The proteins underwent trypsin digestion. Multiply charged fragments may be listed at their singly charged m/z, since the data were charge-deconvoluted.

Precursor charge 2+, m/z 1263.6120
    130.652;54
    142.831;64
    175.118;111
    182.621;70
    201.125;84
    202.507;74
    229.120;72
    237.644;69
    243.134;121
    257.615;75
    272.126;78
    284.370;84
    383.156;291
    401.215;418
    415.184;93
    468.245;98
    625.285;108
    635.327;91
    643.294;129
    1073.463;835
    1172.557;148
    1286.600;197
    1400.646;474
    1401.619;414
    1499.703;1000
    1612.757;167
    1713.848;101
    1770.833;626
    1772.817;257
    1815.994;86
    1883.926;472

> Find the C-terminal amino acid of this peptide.
Arginine, symbol R.

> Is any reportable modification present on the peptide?
None.

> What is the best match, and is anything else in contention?
* EVGDLEIGTLVNNVGMSYAYPER	confident

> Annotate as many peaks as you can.
| m/z | ion |
|---|---|
| 1499.703 | y13 |
| 1073.463 | y9 |
| 1770.833 | y16 |
| 1400.646 | y12 |
| 1883.926 | y17 |
| 401.215 | y3 |
| 383.156 | b4-H2O |
| 1286.600 | y11 |
| 1612.757 | y14 |
| 1172.557 | y10 |
| 643.294 | b6 |
| 243.134 | LE internal |
| 175.118 | y1 |
| 625.285 | b6-H2O |
| 1713.848 | y15 |
| 415.184 | GDLE internal |
| 635.327 | y5 |
| 201.125 | a2 |
| 272.126 | VGD internal |
| 229.120 | b2 |

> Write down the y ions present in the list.
y1, y3, y5, y9, y10, y11, y12, y13, y14, y15, y16 and y17.

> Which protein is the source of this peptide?
Very-long-chain 3-oxoacyl-CoA reductase (LOC113494127, A0A7E5VIC9, Trichoplusia ni), residues 119 to 141.

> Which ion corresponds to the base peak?
m/z: 1499.703 | Ion: y13 | Description: the last 13 residues (VNNVGMSYAYPER), charge 1+

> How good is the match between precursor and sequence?
The m/z should be 1263.6127 in theory, so the error is -0.5 ppm.